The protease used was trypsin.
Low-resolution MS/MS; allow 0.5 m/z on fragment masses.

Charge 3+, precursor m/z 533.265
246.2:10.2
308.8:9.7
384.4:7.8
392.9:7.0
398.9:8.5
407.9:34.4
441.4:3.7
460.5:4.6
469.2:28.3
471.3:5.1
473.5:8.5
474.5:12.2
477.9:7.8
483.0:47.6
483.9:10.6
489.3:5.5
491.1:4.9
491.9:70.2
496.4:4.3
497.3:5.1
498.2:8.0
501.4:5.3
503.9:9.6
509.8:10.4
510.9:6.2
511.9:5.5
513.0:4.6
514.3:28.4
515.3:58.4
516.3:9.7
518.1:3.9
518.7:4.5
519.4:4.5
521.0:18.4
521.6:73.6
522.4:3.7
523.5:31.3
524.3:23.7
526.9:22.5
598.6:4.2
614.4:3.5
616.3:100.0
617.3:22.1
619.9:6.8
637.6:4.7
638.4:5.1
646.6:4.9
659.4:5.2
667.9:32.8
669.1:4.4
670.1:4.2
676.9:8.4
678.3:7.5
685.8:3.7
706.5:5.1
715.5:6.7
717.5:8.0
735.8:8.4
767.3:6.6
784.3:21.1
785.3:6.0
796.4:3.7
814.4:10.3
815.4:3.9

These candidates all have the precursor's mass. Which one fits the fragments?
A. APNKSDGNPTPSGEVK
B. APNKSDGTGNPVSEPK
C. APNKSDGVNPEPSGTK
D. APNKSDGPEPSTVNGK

APNKSDGNPTPSGEVK, choice A.

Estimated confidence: very high, 99%
Fragment assignments:
ion	m/z
y2	246.2
y6++	308.8
y8-H2O++	398.9
y8++	407.9
b10++	491.9
b5	498.2
y15+++	509.8
y6	616.3
y6 M+1	617.3
b14-H2O++	667.9
b14++	676.9
y14++	715.5
b8	784.3
b8 M+1	785.3
y8	814.4
y8 M+1	815.4